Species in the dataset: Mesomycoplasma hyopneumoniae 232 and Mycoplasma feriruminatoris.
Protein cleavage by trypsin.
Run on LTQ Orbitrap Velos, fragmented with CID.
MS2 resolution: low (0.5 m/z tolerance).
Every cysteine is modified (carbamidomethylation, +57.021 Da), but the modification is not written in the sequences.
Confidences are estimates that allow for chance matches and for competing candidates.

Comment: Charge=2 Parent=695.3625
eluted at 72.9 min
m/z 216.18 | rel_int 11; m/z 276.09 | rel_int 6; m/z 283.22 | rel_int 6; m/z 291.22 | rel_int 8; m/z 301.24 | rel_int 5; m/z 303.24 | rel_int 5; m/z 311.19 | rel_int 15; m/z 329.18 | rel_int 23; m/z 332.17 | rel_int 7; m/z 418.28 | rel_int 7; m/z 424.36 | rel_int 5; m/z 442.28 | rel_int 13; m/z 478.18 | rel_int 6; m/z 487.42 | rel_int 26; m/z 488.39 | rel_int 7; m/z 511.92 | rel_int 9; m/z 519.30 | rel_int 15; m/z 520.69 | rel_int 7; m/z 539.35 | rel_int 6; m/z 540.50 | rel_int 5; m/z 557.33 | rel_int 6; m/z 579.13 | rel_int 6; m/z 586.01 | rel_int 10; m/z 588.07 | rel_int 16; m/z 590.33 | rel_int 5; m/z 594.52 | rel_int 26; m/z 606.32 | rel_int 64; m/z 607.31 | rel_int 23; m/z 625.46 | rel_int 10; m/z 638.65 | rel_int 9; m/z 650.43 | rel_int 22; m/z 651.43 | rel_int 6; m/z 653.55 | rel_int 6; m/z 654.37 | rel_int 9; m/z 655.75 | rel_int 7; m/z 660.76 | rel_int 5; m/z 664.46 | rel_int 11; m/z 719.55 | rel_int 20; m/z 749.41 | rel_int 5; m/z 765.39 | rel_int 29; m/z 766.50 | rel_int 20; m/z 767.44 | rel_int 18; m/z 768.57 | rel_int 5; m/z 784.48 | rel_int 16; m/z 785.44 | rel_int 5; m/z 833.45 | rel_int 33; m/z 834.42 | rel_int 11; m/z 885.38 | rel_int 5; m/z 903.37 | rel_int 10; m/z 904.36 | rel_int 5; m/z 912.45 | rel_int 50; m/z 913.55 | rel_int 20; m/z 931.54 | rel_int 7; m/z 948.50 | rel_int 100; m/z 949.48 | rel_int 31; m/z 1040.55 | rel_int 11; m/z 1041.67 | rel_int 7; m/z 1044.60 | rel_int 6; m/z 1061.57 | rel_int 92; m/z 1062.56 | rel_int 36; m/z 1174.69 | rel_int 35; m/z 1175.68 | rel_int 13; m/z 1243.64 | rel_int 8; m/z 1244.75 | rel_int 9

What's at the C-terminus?
K, that is, lysine.

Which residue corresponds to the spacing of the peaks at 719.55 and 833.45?
The observed gap, 113.90, agrees with the residue mass of asparagine (N), 114.04.

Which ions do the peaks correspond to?
303.24 → y3 +GVK
418.28 → y4 +D
519.30 → y5 +T
606.32 → y6 +S
719.55 → y7 +L
833.45 → y8 +N
948.50 → y9 +D
1061.57 → y10 +L
1174.69 → y11 +L
588.07 → y11++
638.65 → y12++ +T
216.18 → b2 +NT
329.18 → b3 +L
442.28 → b4 +L
557.33 → b5 +D
784.48 → b7 +NL
1243.64 → b12
931.54 → y9-NH3
1044.60 → y10-NH3
311.19 → b3-H2O
424.36 → b4-H2O
539.35 → b5-H2O
654.37 → b6-NH3
301.24 → a3
607.31 → y6 13C
785.44 → b7 13C
834.42 → y8 13C
949.48 → y9 13C
1062.56 → y10 13C
1175.68 → y11 13C

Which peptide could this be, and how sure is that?
NTLLDNLSTDGVK
Probability: 0.99

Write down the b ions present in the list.
b2, b3, b4, b5, b7 and b12.

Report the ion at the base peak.
m/z 948.50 is identified as y9, representing the last 9 residues (DNLSTDGVK), charge 1+.

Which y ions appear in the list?
y3, y4, y5, y6, y7, y8, y9, y10, y11 and y12.

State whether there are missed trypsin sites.
No missed sites.